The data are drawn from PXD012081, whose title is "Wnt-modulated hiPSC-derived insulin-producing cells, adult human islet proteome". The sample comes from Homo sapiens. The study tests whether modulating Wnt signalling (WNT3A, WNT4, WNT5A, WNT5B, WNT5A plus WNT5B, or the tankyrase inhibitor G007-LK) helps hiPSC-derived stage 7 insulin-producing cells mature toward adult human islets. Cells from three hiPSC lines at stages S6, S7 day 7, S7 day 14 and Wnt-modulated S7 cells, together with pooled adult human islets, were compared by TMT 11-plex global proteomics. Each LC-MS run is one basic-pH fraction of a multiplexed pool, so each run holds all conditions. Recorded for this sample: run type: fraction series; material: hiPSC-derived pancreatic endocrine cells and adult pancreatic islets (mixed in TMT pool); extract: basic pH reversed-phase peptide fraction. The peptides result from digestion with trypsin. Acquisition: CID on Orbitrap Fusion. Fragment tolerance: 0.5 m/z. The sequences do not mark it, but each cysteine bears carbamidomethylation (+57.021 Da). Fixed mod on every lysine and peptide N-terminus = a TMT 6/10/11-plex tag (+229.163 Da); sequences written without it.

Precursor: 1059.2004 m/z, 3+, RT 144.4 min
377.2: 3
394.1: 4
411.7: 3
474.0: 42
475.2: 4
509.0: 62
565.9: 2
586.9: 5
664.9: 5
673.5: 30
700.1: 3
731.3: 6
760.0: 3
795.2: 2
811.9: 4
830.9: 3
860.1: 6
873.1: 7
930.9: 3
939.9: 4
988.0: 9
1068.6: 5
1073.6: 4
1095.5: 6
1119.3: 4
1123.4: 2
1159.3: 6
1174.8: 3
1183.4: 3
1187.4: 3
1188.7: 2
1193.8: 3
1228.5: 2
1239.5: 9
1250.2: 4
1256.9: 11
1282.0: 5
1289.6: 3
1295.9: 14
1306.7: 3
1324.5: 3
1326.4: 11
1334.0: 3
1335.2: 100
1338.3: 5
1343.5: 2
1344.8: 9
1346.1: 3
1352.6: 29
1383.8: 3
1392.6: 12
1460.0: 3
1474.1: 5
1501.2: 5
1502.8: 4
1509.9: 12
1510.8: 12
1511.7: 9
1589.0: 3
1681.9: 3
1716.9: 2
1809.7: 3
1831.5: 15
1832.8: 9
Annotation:
795.2,y10^2
1068.6,b7
1119.3,y15^2
1123.4,b15^2
1159.3,b16^2
1228.5,b8
1239.5,b17^2
1256.9,y17^2
1295.9,b18^2
1344.8,y8
1352.6,b19^2
1392.6,y20^2
1460.0,y9
1589.0,y10
1716.9,b12
1831.5,b13
Interpretation: YN(+0.98)GVFQECCQAEDKGACLLPK
Probability correct: 0.55
Next best: YNGVFQ(+0.98)ECCQAEDKGACLLPK - 0.40
The fragments leave the site open.